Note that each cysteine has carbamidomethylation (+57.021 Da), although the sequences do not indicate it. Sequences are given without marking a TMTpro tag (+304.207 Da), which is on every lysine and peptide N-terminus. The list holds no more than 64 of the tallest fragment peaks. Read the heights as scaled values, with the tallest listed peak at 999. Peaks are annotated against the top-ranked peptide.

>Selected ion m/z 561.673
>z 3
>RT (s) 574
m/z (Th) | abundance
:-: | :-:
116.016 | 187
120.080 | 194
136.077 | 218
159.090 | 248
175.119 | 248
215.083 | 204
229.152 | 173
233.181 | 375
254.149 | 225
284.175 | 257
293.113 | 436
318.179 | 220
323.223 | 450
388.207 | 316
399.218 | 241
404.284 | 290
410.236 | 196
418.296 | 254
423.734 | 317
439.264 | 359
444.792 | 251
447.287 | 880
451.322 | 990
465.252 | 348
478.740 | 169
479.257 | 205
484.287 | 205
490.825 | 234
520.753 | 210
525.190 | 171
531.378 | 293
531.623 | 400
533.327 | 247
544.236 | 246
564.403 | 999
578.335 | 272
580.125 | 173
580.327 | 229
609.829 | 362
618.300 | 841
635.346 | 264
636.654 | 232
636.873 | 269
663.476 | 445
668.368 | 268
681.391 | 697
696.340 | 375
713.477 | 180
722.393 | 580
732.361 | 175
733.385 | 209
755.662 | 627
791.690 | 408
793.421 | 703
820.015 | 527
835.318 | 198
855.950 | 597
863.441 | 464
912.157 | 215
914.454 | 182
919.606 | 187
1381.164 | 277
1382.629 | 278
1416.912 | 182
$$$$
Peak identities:
* 451.322 = y1 +K
* 564.403 = y2 +I
* 663.476 = y3 +V
* 465.252 = b1 +C
* 578.335 = b2 +L
* 635.346 = b3 +G
* 722.393 = b4 +S
* 793.421 = b5 +A
Suggested sequence: CLGSALNVIK
Posterior probability: 99%
Backbone bonds with an ion: 8 of 9; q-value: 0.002; Source protein: Synergin gamma (SYNRG, Q9UMZ2); Organism: Homo sapiens; Observed mass: 1681.997 Da

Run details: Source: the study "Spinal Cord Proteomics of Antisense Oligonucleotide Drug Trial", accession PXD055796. The sample is from Homo sapiens. Sample details: run type: fraction series; material: spinal cord tissue; extract: high-pH reversed-phase peptide fraction; fraction: 28. Proteins were subjected to digestion with trypsin. Peptides were fragmented with HCD and the spectra were recorded on Orbitrap Astral.